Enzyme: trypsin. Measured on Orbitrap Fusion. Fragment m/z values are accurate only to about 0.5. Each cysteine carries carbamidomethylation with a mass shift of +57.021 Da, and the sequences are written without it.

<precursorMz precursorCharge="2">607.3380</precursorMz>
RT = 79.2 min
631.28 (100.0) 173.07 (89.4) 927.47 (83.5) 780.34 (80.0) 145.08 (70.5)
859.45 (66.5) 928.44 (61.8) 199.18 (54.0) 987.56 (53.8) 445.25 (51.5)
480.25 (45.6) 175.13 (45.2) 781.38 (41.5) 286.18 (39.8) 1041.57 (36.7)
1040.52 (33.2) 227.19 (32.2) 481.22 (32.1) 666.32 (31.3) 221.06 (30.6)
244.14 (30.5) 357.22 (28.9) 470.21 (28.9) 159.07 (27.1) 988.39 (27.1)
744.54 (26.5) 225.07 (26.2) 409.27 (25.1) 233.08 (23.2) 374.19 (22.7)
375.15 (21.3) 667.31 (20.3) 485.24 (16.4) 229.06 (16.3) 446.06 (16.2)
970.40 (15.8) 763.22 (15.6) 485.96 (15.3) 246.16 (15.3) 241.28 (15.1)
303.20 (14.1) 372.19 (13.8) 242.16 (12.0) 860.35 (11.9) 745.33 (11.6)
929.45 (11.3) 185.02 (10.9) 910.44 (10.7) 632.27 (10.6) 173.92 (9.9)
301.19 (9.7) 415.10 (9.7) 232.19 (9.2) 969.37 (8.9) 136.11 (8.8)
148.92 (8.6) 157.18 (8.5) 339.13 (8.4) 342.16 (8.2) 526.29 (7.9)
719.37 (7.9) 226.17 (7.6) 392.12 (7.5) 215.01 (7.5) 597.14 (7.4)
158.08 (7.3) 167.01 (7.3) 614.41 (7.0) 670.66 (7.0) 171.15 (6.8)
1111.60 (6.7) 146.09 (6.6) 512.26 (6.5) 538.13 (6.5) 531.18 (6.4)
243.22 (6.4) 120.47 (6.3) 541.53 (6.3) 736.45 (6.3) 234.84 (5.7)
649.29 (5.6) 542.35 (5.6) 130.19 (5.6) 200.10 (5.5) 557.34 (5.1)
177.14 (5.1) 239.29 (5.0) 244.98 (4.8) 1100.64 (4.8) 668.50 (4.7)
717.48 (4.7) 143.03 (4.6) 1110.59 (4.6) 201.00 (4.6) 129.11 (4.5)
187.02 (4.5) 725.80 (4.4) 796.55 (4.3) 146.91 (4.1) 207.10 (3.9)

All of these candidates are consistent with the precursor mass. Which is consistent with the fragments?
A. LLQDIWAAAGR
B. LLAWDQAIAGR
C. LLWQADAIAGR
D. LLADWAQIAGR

(A)

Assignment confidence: 99%
Peak labels: 157.18 (y(1)-H2O) | 159.07 (Imm-W) | 175.13 (y(1)) | 199.18 (a(2)) | 227.19 (b(2)) | 232.19 (y(2)) | 286.18 (y(3)-NH3) | 303.20 (y(3)) | 357.22 (y(4)-NH3) | 374.19 (y(4)) | 445.25 (y(5)) | 446.06 (y(5) isotope) | 470.21 (b(4)) | 614.41 (y(6)-NH3) | 631.28 (y(6)) | 632.27 (y(6) isotope) | 744.54 (y(7)) | 859.45 (y(8)) | 860.35 (y(8) isotope) | 987.56 (y(9)) | 988.39 (y(9) isotope) | 1100.64 (y(10))